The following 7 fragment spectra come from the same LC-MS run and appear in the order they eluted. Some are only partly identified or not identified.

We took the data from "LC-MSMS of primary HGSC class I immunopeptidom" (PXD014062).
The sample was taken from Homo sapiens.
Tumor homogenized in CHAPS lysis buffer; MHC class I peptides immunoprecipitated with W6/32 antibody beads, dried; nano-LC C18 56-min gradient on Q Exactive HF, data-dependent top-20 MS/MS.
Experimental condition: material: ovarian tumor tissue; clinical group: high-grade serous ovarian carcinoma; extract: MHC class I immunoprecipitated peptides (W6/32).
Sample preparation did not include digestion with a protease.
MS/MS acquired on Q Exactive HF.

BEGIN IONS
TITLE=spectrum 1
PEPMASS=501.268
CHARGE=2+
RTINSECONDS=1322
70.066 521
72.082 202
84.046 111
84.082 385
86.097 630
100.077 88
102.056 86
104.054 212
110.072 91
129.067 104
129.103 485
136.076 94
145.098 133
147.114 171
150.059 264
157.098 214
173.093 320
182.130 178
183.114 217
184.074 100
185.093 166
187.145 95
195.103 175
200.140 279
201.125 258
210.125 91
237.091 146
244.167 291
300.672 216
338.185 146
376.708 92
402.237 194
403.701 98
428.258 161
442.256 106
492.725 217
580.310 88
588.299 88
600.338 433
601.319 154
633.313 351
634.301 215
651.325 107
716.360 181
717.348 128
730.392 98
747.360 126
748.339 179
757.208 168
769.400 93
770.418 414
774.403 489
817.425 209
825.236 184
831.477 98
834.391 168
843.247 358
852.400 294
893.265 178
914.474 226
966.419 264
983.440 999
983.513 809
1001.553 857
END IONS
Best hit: not identified

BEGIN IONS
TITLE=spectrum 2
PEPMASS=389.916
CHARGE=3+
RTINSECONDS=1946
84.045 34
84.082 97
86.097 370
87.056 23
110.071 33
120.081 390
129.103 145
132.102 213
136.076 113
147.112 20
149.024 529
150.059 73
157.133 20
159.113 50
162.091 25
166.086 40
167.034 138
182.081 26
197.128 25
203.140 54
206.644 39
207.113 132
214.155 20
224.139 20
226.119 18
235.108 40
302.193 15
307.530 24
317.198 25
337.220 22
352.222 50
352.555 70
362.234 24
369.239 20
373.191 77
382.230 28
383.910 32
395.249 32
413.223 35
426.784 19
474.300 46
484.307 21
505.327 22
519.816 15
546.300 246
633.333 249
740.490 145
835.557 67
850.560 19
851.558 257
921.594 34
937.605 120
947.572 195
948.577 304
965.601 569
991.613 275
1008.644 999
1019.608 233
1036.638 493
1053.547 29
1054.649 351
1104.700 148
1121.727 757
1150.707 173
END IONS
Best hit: RVRPLTKNAL
Probability correct: 80%
Close rivals: something else - 20%
Interpreted peaks: 84.08: imm K-NH3; 86.10: imm L/I; 87.06: imm N; 132.10: y1; 203.14: y2; 206.64: b3²⁺; 362.23: b6²⁺; 383.91: p-H2O³⁺; 395.25: b3-NH3; 474.30: b8-H2O²⁺; 851.56: b7; 937.61: a8; 948.58: b8-NH3; 965.60: b8; 1008.64: a9; 1019.61: b9-NH3; 1036.64: b9

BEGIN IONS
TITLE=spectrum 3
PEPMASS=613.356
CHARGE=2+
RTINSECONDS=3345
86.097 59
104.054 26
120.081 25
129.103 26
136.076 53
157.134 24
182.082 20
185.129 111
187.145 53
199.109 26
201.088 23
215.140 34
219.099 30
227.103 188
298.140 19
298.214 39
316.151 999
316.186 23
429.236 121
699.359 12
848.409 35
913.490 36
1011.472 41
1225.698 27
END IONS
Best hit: unidentified

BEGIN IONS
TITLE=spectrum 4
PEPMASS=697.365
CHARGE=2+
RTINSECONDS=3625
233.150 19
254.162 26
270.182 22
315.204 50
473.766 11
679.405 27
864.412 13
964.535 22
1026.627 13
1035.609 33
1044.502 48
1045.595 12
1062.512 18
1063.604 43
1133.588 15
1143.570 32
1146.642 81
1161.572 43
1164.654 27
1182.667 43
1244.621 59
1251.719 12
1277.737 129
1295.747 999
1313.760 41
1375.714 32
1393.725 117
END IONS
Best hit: no confident match

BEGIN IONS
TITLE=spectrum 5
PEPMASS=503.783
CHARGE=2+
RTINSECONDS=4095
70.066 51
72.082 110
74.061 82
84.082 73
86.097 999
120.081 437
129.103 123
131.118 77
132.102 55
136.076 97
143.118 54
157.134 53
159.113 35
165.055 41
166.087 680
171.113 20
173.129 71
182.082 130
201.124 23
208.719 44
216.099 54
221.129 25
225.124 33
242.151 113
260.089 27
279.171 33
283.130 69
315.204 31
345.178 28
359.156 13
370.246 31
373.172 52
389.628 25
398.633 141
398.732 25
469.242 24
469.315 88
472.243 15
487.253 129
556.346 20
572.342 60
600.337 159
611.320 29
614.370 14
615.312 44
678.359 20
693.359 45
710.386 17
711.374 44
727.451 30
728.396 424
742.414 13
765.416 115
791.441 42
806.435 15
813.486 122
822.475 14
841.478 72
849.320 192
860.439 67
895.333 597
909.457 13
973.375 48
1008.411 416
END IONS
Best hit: LQKVSGDIF
Probability correct: 90%
Close rivals: -
Interpreted peaks: 72.08: imm V; 84.08: imm K-NH3; 86.10: imm L/I; 120.08: imm F; 166.09: y1; 225.12: b2-NH3; 242.15: b2; 260.09: SGD internal; 279.17: y2; 315.20: KVS internal; 359.16: VSGD internal; 370.25: b3; 373.17: SGDI internal; 469.32: b4; 556.35: b5; 710.39: b7-H2O; 711.37: b7-NH3; 728.40: b7; 765.42: y7; 813.49: a8; 841.48: b8

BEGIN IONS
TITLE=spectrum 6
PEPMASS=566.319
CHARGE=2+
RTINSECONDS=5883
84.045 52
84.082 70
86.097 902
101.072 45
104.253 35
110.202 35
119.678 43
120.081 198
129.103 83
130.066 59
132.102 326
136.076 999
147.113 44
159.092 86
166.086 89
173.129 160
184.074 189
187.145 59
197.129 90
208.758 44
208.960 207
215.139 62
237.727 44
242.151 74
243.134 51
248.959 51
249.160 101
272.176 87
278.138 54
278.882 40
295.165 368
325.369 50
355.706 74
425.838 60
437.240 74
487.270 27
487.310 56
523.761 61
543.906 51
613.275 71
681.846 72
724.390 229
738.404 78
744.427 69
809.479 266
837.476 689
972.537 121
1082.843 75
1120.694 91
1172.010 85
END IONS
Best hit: VPRQGWLYL
Probability correct: 75%
Close rivals: something else - 25%
Interpreted peaks: 84.05: imm Q-NH3; 86.10: imm L/I; 101.07: imm Q; 132.10: y1; 136.08: imm Y; 159.09: imm W; 197.13: b2; 295.17: y2; 724.39: b6; 738.40: PRQGWL internal; 809.48: a7; 837.48: b7

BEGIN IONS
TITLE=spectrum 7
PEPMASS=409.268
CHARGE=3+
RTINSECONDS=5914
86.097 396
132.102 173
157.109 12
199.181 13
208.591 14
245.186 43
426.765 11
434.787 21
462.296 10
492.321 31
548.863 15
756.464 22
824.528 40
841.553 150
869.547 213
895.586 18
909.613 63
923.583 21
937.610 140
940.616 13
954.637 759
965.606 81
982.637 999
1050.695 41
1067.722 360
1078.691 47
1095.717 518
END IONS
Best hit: unassigned